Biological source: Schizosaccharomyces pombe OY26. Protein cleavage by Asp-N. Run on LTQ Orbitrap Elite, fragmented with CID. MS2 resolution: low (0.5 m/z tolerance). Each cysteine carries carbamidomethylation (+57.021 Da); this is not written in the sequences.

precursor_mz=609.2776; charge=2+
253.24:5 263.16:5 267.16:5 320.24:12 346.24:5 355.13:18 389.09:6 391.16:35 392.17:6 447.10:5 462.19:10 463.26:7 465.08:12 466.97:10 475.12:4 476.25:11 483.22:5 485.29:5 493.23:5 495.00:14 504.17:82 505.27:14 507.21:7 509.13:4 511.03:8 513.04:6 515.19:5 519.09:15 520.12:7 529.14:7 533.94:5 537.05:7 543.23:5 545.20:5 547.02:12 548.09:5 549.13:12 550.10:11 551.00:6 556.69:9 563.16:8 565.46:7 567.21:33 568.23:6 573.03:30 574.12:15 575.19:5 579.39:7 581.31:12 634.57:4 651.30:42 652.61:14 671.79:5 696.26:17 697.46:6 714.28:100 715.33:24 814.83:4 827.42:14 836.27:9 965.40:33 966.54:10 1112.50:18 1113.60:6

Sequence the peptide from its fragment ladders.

The neutral mass calculated from the precursor m/z 609.2776 and charge 2+ is 1216.541 Da.

y series from the C-terminal end, starting value H2O + H+ (19.018):
y2 253.24: +234.22 = a gap (could be A + Y, or F + S, or H + P, or M(+15.99) + S, in either order)
y(n) 567.21: +313.97 = a gap (could be K/Q + W, in either order)
y(n) 714.28: +147.07 = F
y(n) 827.42: +113.14 = L/I
The gap from the last y ion to the whole peptide (MH+) is 390.13, which corresponds to residues left unassigned

The b-ion series, read from the N-terminus, with a start of 1.007 (one proton):
b2 263.16: +262.15 = a gap (could be D + F, or D + M(+15.99), or M + M, or V + Y, in either order)
b3 320.24: +57.08 = G
b4 391.16: +70.92 = A
b5 504.17: +113.01 = L/I
b6 651.30: +147.13 = F
b8 836.27: +184.97 = a gap (could be A + N, or G + K/Q, in either order)
b9 965.40: +129.13 = E
b10 1112.50: +147.10 = F
From the last b ion to the whole peptide (MH+ - H2O): 87.04 = S

Partial sequence: [262.15 Da]GALF[184.97 Da]EFS. L is written for L/I.

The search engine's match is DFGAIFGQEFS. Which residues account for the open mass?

262.15: DF, 262.095 by calculation
184.97: GQ, 185.080 by calculation
Peptide mass: 1216.540 Da (calculated).

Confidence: 99%
Annotation: 253.24 y2; 263.16 b2; 320.24 b3; 391.16 b4; 392.17 b4 M+1; 476.25 a5; 493.23 y4-NH3; 504.17 b5; 505.27 b5 M+1; 549.13 y5-H2O; 567.21 y5; 568.23 y5 M+1; 651.30 b6; 696.26 y6-H2O; 697.46 y6-H2O M+1; 714.28 y6; 715.33 y6 M+1; 827.42 y7; 836.27 b8; 965.40 b9; 966.54 b9 M+1; 1112.50 b10; 1113.60 b10 M+1